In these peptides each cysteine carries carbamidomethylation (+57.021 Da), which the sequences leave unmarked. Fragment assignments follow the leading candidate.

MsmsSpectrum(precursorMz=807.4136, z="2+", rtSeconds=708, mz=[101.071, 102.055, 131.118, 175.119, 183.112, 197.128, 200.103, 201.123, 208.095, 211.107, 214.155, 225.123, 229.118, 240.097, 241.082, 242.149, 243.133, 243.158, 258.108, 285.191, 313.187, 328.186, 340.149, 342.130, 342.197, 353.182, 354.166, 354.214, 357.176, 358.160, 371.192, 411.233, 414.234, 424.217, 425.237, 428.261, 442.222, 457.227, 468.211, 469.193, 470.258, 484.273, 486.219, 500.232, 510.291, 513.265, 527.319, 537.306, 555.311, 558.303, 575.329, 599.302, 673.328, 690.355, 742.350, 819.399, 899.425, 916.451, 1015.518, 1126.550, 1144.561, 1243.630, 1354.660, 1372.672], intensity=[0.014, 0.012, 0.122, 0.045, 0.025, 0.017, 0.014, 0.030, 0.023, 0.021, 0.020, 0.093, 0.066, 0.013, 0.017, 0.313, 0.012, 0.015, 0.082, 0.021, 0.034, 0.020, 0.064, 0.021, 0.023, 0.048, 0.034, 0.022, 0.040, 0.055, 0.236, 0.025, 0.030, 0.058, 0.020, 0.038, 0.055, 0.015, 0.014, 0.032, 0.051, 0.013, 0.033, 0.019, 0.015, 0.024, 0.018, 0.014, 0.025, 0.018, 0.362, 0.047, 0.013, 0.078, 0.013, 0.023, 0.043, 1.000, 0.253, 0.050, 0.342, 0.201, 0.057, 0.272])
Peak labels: Q immonium (101.071); E immonium (102.055); y1 (175.119); VP internal (197.128); EV-CO internal (201.123); EV-H2O internal (211.107); a2 (214.155); b2-NH3 (225.123); EV internal (229.118); QE-H2O internal (240.097); b2 (242.149); QE internal (258.108); VEV internal (328.186); EVE-H2O internal (340.149); PED internal (342.130); b3-H2O (353.182); b3-NH3 (354.166); y3-NH3 (354.214); QEV internal (357.176); EVE internal (358.160); b3 (371.192); y4-NH3 (411.233); VEVP internal (425.237); y4 (428.261); EVEV internal (457.227); b4 (470.258); QEVE internal (486.219); y5-NH3 (558.303); y5 (575.329); b5 (599.302); y6-NH3 (673.328); y6 (690.355); y13-NH3^2 (742.350); y7 (819.399); y8-NH3 (899.425); y8 (916.451); y9 (1015.518); y10-H2O (1126.550); y10 (1144.561); y11 (1243.630); y12-H2O (1354.660); y12 (1372.672)
Plausible peptides: {"LQEVEVPEDFGPVR": 0.99}
Elemental formula: C72H112N18O24 | Theoretical neutral mass: 1612.8097 Da | Precursor mass error: +1.8 ppm | Matched intensity: 87% | Backbone bonds with an ion: 10 of 13 | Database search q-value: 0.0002 | Precursor neutral mass: 1612.813 Da | Residues whose order the peaks leave open: L1-Q2, G11-V13

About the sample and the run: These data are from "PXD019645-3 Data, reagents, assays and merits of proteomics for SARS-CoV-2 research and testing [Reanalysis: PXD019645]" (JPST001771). Sample details: material: cells. Proteolysis was carried out with trypsin. Data were collected on Orbitrap Fusion Lumos.